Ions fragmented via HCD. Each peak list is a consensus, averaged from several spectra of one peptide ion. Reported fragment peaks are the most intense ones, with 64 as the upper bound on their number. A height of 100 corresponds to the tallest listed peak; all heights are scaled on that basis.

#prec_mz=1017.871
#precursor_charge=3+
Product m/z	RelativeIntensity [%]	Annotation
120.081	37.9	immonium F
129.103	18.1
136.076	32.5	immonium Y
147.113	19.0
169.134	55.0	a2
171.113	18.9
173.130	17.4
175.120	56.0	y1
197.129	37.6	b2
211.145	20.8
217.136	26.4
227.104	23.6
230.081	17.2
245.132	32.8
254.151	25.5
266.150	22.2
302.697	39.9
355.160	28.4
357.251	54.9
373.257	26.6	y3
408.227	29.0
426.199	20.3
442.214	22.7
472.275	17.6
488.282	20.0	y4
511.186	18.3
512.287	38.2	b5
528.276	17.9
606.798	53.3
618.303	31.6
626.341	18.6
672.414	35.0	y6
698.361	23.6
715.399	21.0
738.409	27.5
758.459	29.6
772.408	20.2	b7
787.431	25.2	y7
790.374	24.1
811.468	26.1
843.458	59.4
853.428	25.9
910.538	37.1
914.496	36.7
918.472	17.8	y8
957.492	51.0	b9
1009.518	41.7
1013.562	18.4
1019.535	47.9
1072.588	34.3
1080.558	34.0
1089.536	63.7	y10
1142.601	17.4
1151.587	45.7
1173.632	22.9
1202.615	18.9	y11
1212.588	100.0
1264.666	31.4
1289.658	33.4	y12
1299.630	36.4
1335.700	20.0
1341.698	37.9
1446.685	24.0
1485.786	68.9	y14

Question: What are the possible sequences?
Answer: PVPFAPYGQPQLSLAPVSLGNMDAIDVVR [99%]

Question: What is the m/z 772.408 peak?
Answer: Ion: b7. m/z: 772.408. Corresponds to the first 7 residues (PVPFAPY), charge 1+.